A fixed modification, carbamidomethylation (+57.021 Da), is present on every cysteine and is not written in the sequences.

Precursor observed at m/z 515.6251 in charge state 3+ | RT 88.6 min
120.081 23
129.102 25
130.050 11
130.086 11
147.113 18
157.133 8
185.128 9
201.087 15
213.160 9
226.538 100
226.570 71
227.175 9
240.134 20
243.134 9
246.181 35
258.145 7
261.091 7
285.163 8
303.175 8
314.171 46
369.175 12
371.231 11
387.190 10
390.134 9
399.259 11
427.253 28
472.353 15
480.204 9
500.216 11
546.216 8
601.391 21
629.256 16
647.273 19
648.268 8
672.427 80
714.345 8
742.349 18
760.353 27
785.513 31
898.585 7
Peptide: EKEMEIIAELIVK
Confidence: 0.99
Other candidates: none found
Molecular formula: C69H121N15O22S
Calculated monoisotopic mass: 1543.8531 Da
Error: +0.2 ppm
Share of listed intensity explained: 65%
Species: Fervidobacterium changbaicum
Measured neutral mass: 1543.853 Da
Residues whose order the peaks leave open: E1-K2, M4-E5
Annotated peaks: {"y6": 672.427, "int(IAE)": 314.171, "y2": 246.181, "y7": 785.513, "int(EIIA)": 427.253, "b6": 760.353, "y1-H2O": 129.102, "y5": 601.391, "b2-H2O": 240.134, "b5": 647.273, "b6-H2O": 742.349, "y1": 147.113, "b5-H2O": 629.256, "y4": 472.353, "int(AE)": 201.087, "b3-H2O": 369.175, "y1-NH3": 130.086, "b4-H2O": 500.216, "b3": 387.190, "int(IA)": 185.128, "int(IV)": 213.160, "int(EME)": 390.134, "int(II)": 227.175, "int(EI)": 243.134, "int(IA-CO)": 157.133, "int(EM)": 261.091, "b2": 258.145}

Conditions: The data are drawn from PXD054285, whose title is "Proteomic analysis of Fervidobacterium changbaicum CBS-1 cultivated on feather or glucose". Organism(s): Fervidobacterium changbaicum. Recorded for this sample: strain: CBS-1; genome: CP026721. enzyme=trypsin. The measurements were made on Orbitrap Exploris 480.